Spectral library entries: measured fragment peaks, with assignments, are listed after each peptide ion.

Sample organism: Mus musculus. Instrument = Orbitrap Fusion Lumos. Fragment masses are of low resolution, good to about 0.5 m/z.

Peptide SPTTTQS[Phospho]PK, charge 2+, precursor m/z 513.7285
1. 129.15 [32] y1-H2O
2. 130.15 [10]
3. 147.03 [18] y1
4. 157.09 [72] a2
5. 171.09 [17]
6. 175.10 [12]
7. 185.09 [49] b2
8. 199.13 [15]
9. 224.07 [10]
10. 226.13 [26] y2-H2O
11. 231.08 [12]
12. 244.17 [100] y2
13. 245.15 [13]
14. 266.98 [10]
15. 268.08 [16] b3-H2O
16. 269.03 [25]
17. 295.06 [9]
18. 304.09 [11]
19. 305.10 [9]
20. 313.16 [14] y3-H3PO4
21. 333.05 [15]
22. 341.87 [12]
23. 351.06 [12]
24. 353.18 [12]
25. 354.48 [14]
26. 357.42 [9]
27. 364.01 [14]
28. 369.24 [14]
29. 382.16 [12]
30. 387.70 [9]
31. 394.83 [10]
32. 400.19 [10]
33. 403.66 [19]
34. 411.13 [12] y3
35. 415.27 [14]
36. 421.32 [26]
37. 421.95 [15]
38. 423.08 [14]
39. 424.07 [19]
40. 429.11 [10]
41. 437.98 [12]
42. 439.02 [14]
43. 441.11 [15] y4-H3PO4
44. 449.12 [10]
45. 464.77 [16] precursor-H3PO4++
46. 470.25 [31] y8++
47. 486.39 [12]
48. 495.13 [18]
49. 496.06 [22]
50. 502.25 [10]
51. 536.56 [14]
52. 542.24 [24] y5-H3PO4
53. 543.08 [11] y5-H3PO4 M+1
54. 551.23 [14]
55. 586.38 [14]
56. 640.18 [12] y5
57. 643.31 [45] y6-H3PO4
58. 644.22 [15] y6-H3PO4 M+1
59. 726.69 [14]
60. 741.27 [32] y6
61. 744.32 [65] y7-H3PO4
62. 745.32 [24] y7-H3PO4 M+1
63. 842.32 [35] y7
64. 843.37 [15] y7 M+1
Certainty: 99%

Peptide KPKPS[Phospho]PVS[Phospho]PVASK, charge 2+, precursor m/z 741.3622
1. 129.07 [63] y1-H2O
2. 147.06 [44] y1
3. 149.01 [68]
4. 209.14 [31] b2-NH3
5. 221.03 [40]
6. 226.13 [100] b2
7. 227.12 [25]
8. 234.19 [42] y2
9. 281.07 [96]
10. 282.15 [32]
11. 299.02 [97]
12. 305.13 [34] y3
13. 336.16 [25] b3-H2O
14. 341.03 [36]
15. 344.81 [26]
16. 354.22 [40] b3
17. 355.13 [35]
18. 359.06 [52]
19. 414.97 [28]
20. 476.93 [23]
21. 483.26 [29] y5-H2O
22. 491.42 [35]
23. 497.25 [28]
24. 501.24 [52] y5
25. 514.04 [28]
26. 518.54 [29]
27. 520.20 [50] b5-H3PO4
28. 527.07 [46]
29. 535.23 [24]
30. 536.41 [27]
31. 558.59 [27]
32. 561.40 [24]
33. 562.66 [39]
34. 563.76 [26]
35. 579.66 [42]
36. 589.44 [33]
37. 604.95 [35]
38. 607.12 [29]
39. 608.22 [28]
40. 610.53 [34]
41. 614.12 [24]
42. 618.43 [28]
43. 622.27 [25]
44. 626.14 [26]
45. 633.44 [32]
46. 634.46 [27]
47. 635.40 [24]
48. 641.17 [25]
49. 643.32 [83]
50. 644.08 [45]
51. 652.29 [57]
52. 668.36 [31] y6
53. 671.37 [29]
54. 678.23 [23]
55. 683.48 [27]
56. 692.49 [74] precursor-H3PO4++
57. 693.30 [44]
58. 718.67 [33]
59. 723.08 [24]
60. 725.16 [25]
61. 732.80 [25]
62. 766.30 [44]
63. 863.39 [27]
64. 865.34 [25]
Certainty: 95%